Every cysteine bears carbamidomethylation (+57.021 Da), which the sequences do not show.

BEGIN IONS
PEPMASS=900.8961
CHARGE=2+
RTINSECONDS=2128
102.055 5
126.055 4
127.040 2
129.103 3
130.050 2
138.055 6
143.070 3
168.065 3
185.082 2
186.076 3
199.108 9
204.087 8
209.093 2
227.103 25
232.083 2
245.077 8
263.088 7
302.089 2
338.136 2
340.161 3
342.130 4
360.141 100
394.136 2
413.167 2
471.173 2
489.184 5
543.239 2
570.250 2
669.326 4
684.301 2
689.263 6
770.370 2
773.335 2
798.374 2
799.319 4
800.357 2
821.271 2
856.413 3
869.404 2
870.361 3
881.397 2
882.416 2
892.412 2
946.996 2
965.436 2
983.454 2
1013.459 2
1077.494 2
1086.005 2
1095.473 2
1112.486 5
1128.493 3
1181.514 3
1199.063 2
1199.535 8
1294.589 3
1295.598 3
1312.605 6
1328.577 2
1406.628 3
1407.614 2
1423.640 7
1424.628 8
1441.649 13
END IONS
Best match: LSEPNQTENDALEPED, high
Modifications: none | Theoretical neutral mass: 1799.7697 Da | Precursor error: +4.4 ppm | Explained intensity: 68% | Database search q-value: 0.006 | Organism: Homo sapiens
Fragment assignments: Imm-E 102.055, internal-EP-CO 199.108, internal-EP-H2O 209.093, internal-EP 227.103, y2-H2O 245.077, y2 263.088, internal-PNQ 340.161, y3-H2O 342.130, y3 360.141, y4-H2O 471.173, y4 489.184, internal-PNQTE 570.250, b6 669.326, internal-PNQTEN 684.301, b7 770.370, b8-H2O 881.397, b9 1013.459, b10 1128.493, b11-H2O 1181.514, b12-H2O 1294.589, b12-H2O iso1 1295.598, b12 1312.605, b13-H2O 1423.640, b13-NH3 1424.628, b13 1441.649

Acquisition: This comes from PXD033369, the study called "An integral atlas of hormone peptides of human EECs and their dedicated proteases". Organism(s): Homo sapiens. Conditions of this sample: genotype: wild type. No protease digestion was performed before the peptides were measured. The experiment used Orbitrap Exploris 480 as its mass spectrometer.